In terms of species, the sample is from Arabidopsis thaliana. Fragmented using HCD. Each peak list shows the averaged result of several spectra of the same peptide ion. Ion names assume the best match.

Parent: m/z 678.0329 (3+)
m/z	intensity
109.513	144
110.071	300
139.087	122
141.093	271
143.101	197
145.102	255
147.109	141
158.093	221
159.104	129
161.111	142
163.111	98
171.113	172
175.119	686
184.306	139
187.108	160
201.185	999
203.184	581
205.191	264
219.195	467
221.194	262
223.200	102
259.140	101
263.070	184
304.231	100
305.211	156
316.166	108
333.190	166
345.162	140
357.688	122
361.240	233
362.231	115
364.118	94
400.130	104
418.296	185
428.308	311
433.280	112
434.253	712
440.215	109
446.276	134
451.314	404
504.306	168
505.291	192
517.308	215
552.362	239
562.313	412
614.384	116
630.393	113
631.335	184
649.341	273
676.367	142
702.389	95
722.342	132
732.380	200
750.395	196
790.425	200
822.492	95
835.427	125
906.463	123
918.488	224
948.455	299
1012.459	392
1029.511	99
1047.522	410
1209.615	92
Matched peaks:
305.21: tag ion
364.12: internal TM(ox)D
434.25: b1
451.31: y1
505.29: b2
552.36: y2
562.31: b3
631.34: b4-H2O
649.34: b4
732.38: b5-H2O
750.40: b5
822.49: y5
948.46: b7-CH4SO
1012.46: b7
1047.52: b8-CH4SO
Possible identities:
1. (itraq8)-EAGSTM(ox)DVVAAQTK(itraq8) (prob. 99%)
Modified residues: an iTRAQ 8-plex tag on the N-terminus, oxidation on M6 and an iTRAQ 8-plex tag on K14; Calculated mass: 2031.0768 Da; Share of listed intensity explained: 30%; Cleavages seen: 9 of 13; From protein: Triosephosphate isomerase, cytosolic (CTIMC, P48491); Protein positions: 136-149; Taxon: Arabidopsis thaliana; Stretches of unproven order: M6-D7, A10-Q12